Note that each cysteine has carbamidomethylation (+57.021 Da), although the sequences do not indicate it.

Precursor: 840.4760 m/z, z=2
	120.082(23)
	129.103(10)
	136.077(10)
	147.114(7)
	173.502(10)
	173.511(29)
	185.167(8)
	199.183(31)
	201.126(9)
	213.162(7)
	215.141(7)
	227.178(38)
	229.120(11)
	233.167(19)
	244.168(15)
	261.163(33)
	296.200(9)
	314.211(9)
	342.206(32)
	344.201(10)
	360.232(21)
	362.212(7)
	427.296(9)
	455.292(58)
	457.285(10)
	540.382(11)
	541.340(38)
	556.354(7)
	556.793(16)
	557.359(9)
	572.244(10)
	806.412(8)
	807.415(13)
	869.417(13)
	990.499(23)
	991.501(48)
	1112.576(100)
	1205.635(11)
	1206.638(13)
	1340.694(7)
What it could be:
1. LILDIPMVEDPSLPK [0.99]
PTMs: none | Precursor error: +9.5 ppm | Intensity explained: 52% | Protein's organism: Saccharomyces cerevisiae | Residues the ladder does not order: P6-D10, P11-L13
Matched peaks:
1112.576  y10
455.292  b4
227.178  b2
541.340  y5
342.206  internal-ILD
199.183  a2
556.793  y10++
244.168  y2
229.120  internal-LD
572.244  internal-PMVED
129.103  y1-H2O
427.296  a4
201.126  internal-SL
147.114  y1
1340.694  y12

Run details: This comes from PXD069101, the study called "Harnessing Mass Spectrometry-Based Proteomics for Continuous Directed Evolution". The analysed material came from Saccharomyces cerevisiae. Freeze-dried yeast cells lysed in SDS buffer with heat and sonication, SP3 trypsin digestion; nanoflow C18 reversed-phase LC (26 min gradient) on Orbitrap Fusion, DDA, label-free (MaxQuant LFQ). The sample: method: nano C18 LC, Orbitrap Fusion DDA, label-free. The protein sample was treated with trypsin for digestion. The spectra were recorded with HCD fragmentation.